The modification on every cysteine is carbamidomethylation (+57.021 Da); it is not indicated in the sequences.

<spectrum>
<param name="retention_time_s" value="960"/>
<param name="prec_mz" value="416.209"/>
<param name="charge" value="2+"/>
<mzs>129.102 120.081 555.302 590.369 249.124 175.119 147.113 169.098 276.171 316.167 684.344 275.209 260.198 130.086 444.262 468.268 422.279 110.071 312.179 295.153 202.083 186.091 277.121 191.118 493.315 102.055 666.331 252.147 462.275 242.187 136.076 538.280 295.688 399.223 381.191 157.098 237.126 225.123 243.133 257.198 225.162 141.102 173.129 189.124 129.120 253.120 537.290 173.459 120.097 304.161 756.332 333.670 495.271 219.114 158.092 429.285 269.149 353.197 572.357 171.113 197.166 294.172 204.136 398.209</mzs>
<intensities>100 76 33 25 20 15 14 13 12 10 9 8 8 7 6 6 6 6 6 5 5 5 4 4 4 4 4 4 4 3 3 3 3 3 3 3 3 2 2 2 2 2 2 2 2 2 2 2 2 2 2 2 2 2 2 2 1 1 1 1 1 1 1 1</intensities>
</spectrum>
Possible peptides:
* FESGVHR (very strong, 99%)
Elemental formula: C36H54N12O11
Theoretical neutral mass: 830.4035 Da
Matched intensity: 41%
Cleavages seen: 5 of 6
Neutral mass: 830.403 Da
Peak assignments: imm. E at 102.055, imm. H at 110.071, imm. F at 120.081, y(1)-NH3 at 158.092, y(1) at 175.119, a(2) at 249.124, y(5)-H2O++ at 269.149, b(2) at 277.121, y(2)-NH3 at 295.153, y(2) at 312.179, y(6)-H2O++ at 333.670, internal SGVH at 381.191, y(4) at 468.268, y(5)-H2O at 537.290, y(5)-NH3 at 538.280, y(5) at 555.302, y(6)-H2O at 666.331, y(6) at 684.344

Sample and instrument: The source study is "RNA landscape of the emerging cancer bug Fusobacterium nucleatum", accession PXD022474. The specimen is from Fusobacterium nucleatum subsp. nucleatum ATCC 23726. Conditions of this sample: strain: ATCC 23726. The peptides result from digestion with trypsin. Instrument: Orbitrap Fusion (fragmentation by HCD).